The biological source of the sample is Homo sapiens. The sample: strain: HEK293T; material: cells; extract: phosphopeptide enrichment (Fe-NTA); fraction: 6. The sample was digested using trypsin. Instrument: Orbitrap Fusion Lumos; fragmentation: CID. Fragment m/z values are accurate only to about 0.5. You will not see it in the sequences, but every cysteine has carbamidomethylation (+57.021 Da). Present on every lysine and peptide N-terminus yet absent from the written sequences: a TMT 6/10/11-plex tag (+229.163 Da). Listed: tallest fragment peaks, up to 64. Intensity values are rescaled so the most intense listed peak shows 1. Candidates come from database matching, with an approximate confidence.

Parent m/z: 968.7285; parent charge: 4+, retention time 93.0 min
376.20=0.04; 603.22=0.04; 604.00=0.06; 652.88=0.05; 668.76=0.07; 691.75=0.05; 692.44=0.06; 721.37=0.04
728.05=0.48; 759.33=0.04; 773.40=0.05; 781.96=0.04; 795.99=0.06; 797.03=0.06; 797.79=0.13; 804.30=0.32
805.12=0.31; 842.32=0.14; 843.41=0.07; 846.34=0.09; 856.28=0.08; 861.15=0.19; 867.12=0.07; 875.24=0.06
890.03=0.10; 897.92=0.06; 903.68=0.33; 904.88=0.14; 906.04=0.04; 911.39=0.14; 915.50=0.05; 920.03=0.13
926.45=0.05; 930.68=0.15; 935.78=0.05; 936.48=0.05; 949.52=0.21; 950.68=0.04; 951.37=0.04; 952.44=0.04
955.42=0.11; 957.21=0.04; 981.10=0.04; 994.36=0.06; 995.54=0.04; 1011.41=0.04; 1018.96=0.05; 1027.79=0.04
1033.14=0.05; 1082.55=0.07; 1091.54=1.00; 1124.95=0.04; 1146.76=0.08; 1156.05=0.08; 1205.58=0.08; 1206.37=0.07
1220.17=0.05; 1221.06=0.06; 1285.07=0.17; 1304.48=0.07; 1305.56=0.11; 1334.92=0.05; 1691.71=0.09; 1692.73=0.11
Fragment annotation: 1091.54 [y17²⁺]; 728.05 [y17³⁺]; 804.30 [y12²⁺]; 949.52 [y23-H2O³⁺ or y23-NH3³⁺]; 861.15 [y13²⁺]; 1285.07 [y20²⁺ or b20-H2O²⁺]; 911.39 [b6-H3PO4]; 842.32 [b5]; 955.42 [y23³⁺]; 890.03 [y21³⁺]; 1691.71 [b12]; 846.34 [b12²⁺ or b13-H3PO4²⁺]; 1156.05 [y18²⁺]; 1205.58 [b8]; 1304.48 [b9]; 843.41 [b5 M+1]; 1033.14 [b15²⁺]; 1220.17 [y19²⁺]; 376.20 [y1]
Candidates, best first:
1) EQQNIS[+79.9663]PVVEEEPEFSLPQPSLHDLTQDK, probability 90%
Matched intensity: 51% | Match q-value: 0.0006 | Measured neutral mass: 3870.885 Da